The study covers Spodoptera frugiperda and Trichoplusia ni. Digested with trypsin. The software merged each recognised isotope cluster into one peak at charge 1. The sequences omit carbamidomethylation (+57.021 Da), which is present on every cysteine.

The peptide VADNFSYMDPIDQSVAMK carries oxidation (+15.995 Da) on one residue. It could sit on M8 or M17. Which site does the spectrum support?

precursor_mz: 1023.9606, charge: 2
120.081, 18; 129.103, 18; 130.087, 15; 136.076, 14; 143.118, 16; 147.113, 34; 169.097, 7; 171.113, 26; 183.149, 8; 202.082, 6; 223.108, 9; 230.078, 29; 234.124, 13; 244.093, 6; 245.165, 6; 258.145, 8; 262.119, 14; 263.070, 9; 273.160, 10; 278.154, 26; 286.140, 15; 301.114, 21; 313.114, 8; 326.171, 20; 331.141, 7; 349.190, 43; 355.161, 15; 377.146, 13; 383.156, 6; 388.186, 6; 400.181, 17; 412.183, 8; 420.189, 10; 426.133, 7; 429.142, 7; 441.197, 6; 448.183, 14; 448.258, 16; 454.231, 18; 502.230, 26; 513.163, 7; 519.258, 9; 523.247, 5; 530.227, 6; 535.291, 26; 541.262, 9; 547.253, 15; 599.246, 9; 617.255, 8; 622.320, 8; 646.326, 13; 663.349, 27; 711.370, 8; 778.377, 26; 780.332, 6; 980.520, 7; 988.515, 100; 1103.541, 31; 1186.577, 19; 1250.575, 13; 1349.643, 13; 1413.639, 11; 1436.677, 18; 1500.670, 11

Compatible with y3 at 349.190, y9 at 988.515 and y10 at 1103.541: M8. Not compatible: M17. The location is M8: VADNFSYM[Oxidation]DPIDQSVAMK.

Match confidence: 0.99
Peak identities:
m/z 147.113: y1
m/z 278.154: y2
m/z 349.190: y3
m/z 448.258: y4
m/z 535.291: y5
m/z 663.349: y6
m/z 778.377: y7
m/z 988.515: y9
m/z 1103.541: y10
m/z 1250.575: y11
m/z 1413.639: y12
m/z 1500.670: y13
m/z 171.113: b2
m/z 286.140: b3
m/z 400.181: b4
m/z 547.253: b5
m/z 129.103: y1-H2O
m/z 130.087: y1-NH3
m/z 646.326: y6-NH3
m/z 1186.577: y11-CH4SO
m/z 1349.643: y12-CH4SO
m/z 1436.677: y13-CH4SO
m/z 383.156: b4-NH3
m/z 530.227: b5-NH3
m/z 617.255: b6-NH3
m/z 143.118: a2
m/z 258.145: a3
m/z 519.258: a5
m/z 202.082: DN-CO internal
m/z 230.078: DN internal
m/z 234.124: NF-CO internal
m/z 244.093: DQ internal
m/z 262.119: NF internal
m/z 263.070: M[Oxidation]D internal
m/z 301.114: ADN internal
m/z 326.171: DPI internal
m/z 377.146: DNF internal
m/z 426.133: YM[Oxidation]D internal
m/z 441.197: DPID internal
m/z 448.183: ADNF internal
m/z 454.231: PIDQ internal
m/z 513.163: SYM[Oxidation]D internal
m/z 541.262: PIDQS internal
m/z 120.081: Imm-F
m/z 136.076: Imm-Y